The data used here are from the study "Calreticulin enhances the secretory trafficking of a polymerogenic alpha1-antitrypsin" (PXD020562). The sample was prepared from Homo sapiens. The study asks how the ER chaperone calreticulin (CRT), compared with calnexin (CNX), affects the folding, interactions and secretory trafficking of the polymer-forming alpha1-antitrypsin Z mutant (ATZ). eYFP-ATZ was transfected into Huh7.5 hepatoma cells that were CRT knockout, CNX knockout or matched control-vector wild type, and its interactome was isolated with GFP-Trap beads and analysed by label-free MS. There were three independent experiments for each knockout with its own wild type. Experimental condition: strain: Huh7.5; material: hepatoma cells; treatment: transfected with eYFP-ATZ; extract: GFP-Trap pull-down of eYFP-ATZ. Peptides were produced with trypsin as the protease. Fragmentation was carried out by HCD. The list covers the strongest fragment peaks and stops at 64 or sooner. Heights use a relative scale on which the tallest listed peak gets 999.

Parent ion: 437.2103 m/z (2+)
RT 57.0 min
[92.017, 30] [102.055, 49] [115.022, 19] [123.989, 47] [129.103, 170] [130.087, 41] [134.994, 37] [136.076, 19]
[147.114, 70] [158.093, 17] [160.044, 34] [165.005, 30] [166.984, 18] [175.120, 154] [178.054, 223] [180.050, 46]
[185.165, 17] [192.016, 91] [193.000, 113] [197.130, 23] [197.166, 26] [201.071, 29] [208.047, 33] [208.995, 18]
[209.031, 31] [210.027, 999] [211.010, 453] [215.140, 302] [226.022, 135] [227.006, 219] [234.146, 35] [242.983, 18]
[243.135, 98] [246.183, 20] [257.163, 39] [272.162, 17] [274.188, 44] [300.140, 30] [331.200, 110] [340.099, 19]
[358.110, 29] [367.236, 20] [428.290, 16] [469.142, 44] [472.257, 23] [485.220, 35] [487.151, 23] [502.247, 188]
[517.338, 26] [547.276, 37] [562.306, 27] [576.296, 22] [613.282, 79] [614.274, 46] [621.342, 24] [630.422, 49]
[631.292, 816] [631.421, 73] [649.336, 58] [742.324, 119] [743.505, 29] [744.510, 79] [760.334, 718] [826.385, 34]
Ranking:
1. LEAHM(+15.99)EK 75%
2. another sequence or form 25%
Observed mass: 872.406 Da
Assigned peaks:
[92.017, 30](unassigned) [102.055, 49](imm E) [115.022, 19](unassigned) [123.989, 47](unassigned) [129.103, 170](y1-H2O) [130.087, 41](y1-NH3) [134.994, 37](unassigned) [136.076, 19](unassigned)
[147.114, 70](y1) [158.093, 17](unassigned) [160.044, 34](unassigned) [165.005, 30](unassigned) [166.984, 18](unassigned) [175.120, 154](unassigned) [178.054, 223](unassigned) [180.050, 46](unassigned)
[185.165, 17](unassigned) [192.016, 91](unassigned) [193.000, 113](unassigned) [197.130, 23](unassigned) [197.166, 26](unassigned) [201.071, 29](unassigned) [208.047, 33](unassigned) [208.995, 18](unassigned)
[209.031, 31](unassigned) [210.027, 999](unassigned) [211.010, 453](unassigned) [215.140, 302](a2) [226.022, 135](unassigned) [227.006, 219](unassigned) [234.146, 35](unassigned) [242.983, 18](unassigned)
[243.135, 98](b2) [246.183, 20](unassigned) [257.163, 39](unassigned) [272.162, 17](unassigned) [274.188, 44](unassigned) [300.140, 30](unassigned) [331.200, 110](unassigned) [340.099, 19](unassigned)
[358.110, 29](unassigned) [367.236, 20](unassigned) [428.290, 16](unassigned) [469.142, 44](unassigned) [472.257, 23](unassigned) [485.220, 35](unassigned) [487.151, 23](unassigned) [502.247, 188](unassigned)
[517.338, 26](unassigned) [547.276, 37](unassigned) [562.306, 27](unassigned) [576.296, 22](unassigned) [613.282, 79](y5-H2O) [614.274, 46](unassigned) [621.342, 24](unassigned) [630.422, 49](unassigned)
[631.292, 816](y5) [631.421, 73](unassigned) [649.336, 58](unassigned) [742.324, 119](y6-H2O) [743.505, 29](unassigned) [744.510, 79](unassigned) [760.334, 718](y6) [826.385, 34](unassigned)